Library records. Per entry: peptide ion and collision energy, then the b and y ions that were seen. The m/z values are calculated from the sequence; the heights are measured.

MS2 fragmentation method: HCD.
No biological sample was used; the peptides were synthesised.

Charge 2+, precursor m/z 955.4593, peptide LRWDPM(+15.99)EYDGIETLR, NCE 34
175.119 16 y1
270.192 10 b2
288.203 2 y2
389.251 9 y3
571.299 100 b4
688.399 45 y6
803.426 3 y7
966.489 7 y8
1095.532 3 y9
1222.520 4 b9
1242.567 1 y10
1279.541 2 b10
1339.620 7 y11

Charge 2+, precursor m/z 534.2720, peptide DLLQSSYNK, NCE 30
147.113 11 y1
229.118 90 b2
261.156 24 y2
342.202 12 b3
363.674 3 y6++
420.217 14 y7++
424.219 11 y3
470.261 4 b4
511.251 20 y4
598.283 100 y5
726.342 88 y6
839.426 91 y7
952.510 3 y8

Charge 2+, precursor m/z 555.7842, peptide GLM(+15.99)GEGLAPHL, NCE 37
171.113 25 b2
269.161 45 y2
318.148 8 b3
366.214 100 y3
375.170 2 b4
437.251 20 y4
470.731 2 y9++
504.212 2 b5
550.335 3 y5
607.356 25 y6
736.399 5 y7
745.355 1 b8
793.420 25 y8
940.456 5 y9

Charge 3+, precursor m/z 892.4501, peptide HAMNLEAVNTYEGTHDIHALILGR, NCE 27
175.119 7 y1
209.103 100 b2
232.140 10 y2
340.144 15 b3
345.224 16 y3
390.248 3 y7++
454.187 15 b4
458.309 10 y4
541.258 9 b10++
567.271 18 b5
571.393 10 y5
572.833 17 y10++
623.357 3 y11++
642.430 12 y6
651.867 23 y12++
696.313 15 b6
716.389 6 y13++
767.350 14 b7
779.489 26 y7
797.920 5 y14++
834.875 6 b15++
848.444 12 y15++
866.419 16 b8
905.466 23 y16++
948.931 9 b17++
955.000 15 y17++
980.462 4 b9
990.518 31 y18++
1007.600 17 y9
1017.460 7 b18++
1052.979 4 b19++
1055.040 37 y19++
1081.510 12 b10
1109.521 6 b20++
1111.582 10 y20++
1144.659 12 y10
1166.063 5 b21++
1168.603 31 y21++
1234.124 83 y22++
1245.706 5 y11
1269.642 23 y23++
1302.728 15 y12
1373.615 5 b12
1431.770 10 y13
1531.685 3 b14
1594.834 3 y14
1695.881 2 y15
1809.924 3 y16

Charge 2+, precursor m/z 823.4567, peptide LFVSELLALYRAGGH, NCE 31
156.077 21 y1
213.098 6 y2
261.160 77 b2
270.120 6 y3
341.157 10 y4
360.228 14 b3
447.260 6 b4
479.267 2 y9++
497.258 18 y5
535.809 3 y10++
576.303 17 b5
600.330 3 y11++
643.846 13 y12++
660.321 47 y6
689.387 16 b6
693.380 16 y13++
766.915 6 y14++
773.405 50 y7
802.471 5 b7
844.442 100 y8
873.508 6 b8
957.526 70 y9
986.592 1 b9
1070.611 37 y10
1149.655 3 b10
1199.653 15 y11
1286.685 43 y12
1305.757 5 b11
1376.794 2 b12
1385.754 15 y13
1433.815 2 b13
1490.837 6 b14

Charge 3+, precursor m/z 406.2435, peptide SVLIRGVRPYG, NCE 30
187.108 5 b2
336.155 3 y3
402.727 1 y7++
459.269 10 y8++
515.811 100 y9++
565.346 10 y10++
648.346 3 y6

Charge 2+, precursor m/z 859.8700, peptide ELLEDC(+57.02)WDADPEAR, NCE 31
175.119 8 y1
243.134 39 b2
246.156 18 y2
356.218 5 b3
472.251 100 y4
587.278 6 y5
658.315 13 y6
773.342 22 y7
959.422 18 y8
1119.452 16 y9
1234.479 18 y10
1363.522 16 y11
1476.606 6 y12

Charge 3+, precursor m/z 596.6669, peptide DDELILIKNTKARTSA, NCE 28
231.061 26 b2
360.104 50 b3
367.711 2 y7++
424.733 6 y8++
434.236 1 y4
473.188 27 b4
488.780 19 y9++
505.273 7 y5
545.322 28 y10++
586.272 8 b5
601.864 95 y11++
633.368 4 y6
658.406 100 y12++
699.356 3 b6
714.948 44 y13++
734.416 2 y7
779.470 22 y14++
836.983 2 y15++
848.458 5 y8
976.553 2 y9

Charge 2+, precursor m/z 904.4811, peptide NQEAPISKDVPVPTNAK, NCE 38
147.113 7 y1
218.150 8 y2
243.109 63 b2
332.193 17 y3
372.151 51 b3
433.241 8 y4
443.188 9 b4
492.243 1 b9++
530.293 100 y5
540.241 2 b5
629.362 3 y6
653.325 1 b6
683.390 5 y13++
726.414 46 y7
825.483 10 y8
940.510 7 y9
983.479 6 b9
1068.605 4 y10
1082.548 7 b10
1155.637 10 y11
1268.721 2 y12
1278.669 2 b12
1365.774 14 y13
1436.811 3 y14

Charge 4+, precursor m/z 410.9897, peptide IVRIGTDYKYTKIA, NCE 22
203.139 3 y2
213.160 3 b2
298.176 2 y5++
349.538 2 b9+++
362.224 2 y6++
378.224 12 b7++
432.282 3 y4
443.755 39 y7++
476.933 20 y12+++
480.273 5 b12+++
501.269 1 y8++
509.956 100 y13+++
517.968 1 b13+++
580.303 3 y10++
595.345 8 y5
719.906 2 b12++
755.441 2 b7